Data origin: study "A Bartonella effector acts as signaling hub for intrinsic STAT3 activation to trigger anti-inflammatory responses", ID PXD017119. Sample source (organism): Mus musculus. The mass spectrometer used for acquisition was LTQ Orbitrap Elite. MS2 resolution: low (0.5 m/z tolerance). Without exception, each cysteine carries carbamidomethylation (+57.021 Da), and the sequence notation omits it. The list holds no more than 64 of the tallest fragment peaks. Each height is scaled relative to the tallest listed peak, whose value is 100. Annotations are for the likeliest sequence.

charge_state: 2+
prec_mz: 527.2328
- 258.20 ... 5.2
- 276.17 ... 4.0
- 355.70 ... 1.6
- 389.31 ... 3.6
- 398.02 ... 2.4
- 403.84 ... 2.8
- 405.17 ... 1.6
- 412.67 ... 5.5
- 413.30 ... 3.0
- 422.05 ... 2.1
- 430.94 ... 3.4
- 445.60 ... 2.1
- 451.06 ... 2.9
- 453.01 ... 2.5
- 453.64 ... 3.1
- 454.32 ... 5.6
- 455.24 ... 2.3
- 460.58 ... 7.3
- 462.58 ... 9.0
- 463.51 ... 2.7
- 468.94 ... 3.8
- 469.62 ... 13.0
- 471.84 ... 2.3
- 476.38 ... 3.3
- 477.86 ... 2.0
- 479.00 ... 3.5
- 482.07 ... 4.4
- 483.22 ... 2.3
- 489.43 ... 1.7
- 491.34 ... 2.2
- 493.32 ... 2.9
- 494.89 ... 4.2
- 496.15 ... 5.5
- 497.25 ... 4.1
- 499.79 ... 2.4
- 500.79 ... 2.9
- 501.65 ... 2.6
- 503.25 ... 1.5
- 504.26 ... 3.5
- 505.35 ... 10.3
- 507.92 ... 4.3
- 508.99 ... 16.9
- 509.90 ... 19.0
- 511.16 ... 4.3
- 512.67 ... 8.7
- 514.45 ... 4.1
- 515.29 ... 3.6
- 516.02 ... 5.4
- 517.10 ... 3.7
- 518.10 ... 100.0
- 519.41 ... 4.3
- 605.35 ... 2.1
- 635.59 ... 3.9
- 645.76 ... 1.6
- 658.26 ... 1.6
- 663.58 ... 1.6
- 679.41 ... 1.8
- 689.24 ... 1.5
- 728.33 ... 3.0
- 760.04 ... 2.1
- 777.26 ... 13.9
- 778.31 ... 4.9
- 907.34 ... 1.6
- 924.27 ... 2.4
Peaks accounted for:
276.17	y2
462.58	y7(2+)
518.10	parent-H2O(2+)
First choice: EQEM[+15.9949]LMEK
Match probability: 70%
Also possible: EQEMLM[+15.9949]EK, 15%
Measured neutral mass: 1052.451 Da